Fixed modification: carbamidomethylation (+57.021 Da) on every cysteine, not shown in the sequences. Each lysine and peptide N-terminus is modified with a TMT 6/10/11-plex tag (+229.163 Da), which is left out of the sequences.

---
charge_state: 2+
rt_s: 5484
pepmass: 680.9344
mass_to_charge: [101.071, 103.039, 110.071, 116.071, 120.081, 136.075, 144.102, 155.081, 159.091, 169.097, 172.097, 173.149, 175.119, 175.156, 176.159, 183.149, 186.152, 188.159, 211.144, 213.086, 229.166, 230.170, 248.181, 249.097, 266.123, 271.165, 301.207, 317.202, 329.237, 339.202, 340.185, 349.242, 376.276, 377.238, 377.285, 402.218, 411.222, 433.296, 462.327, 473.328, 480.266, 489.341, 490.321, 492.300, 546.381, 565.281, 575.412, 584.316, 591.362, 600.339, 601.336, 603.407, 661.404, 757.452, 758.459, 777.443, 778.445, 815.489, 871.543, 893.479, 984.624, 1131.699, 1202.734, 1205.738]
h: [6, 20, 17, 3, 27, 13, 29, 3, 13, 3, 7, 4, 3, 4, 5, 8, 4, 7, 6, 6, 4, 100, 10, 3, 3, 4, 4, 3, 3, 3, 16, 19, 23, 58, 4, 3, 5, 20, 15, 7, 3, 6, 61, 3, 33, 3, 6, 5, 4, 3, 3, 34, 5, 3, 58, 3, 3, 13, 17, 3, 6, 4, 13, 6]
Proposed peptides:
- FILPDLGK	0.99
Mods: only the fixed ones
Formula: C60[13C]8H111N11[15N]2O15
Theoretical neutral mass: 1359.8532 Da
Precursor error: +0.8 ppm
Explained intensity: 65%
Taxon: Bos taurus
Observed mass: 1359.854 Da
Peptide ends: one end was not made by the enzyme
Residues whose order the peaks leave open: none
Peak assignments:
m/z 120.081: imm F
m/z 183.149: int(LP-CO)
m/z 211.144: int(LP)
m/z 213.086: int(PD)
m/z 230.170: intact tag
m/z 349.242: a1
m/z 376.276: y1
m/z 377.238: b1
m/z 433.296: y2
m/z 462.327: a2
m/z 490.321: b2
m/z 546.381: y3
m/z 575.412: a3
m/z 603.407: b3
m/z 661.404: y4
m/z 758.459: y5
m/z 815.489: b5
m/z 871.543: y6
m/z 984.624: y7

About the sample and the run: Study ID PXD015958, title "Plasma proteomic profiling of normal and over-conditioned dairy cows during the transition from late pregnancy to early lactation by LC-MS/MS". The sample material stems from Bos taurus. Experimental condition: strain: Holstein; material: blood plasma. Digestion enzyme: trypsin. The data come from Q Exactive Plus.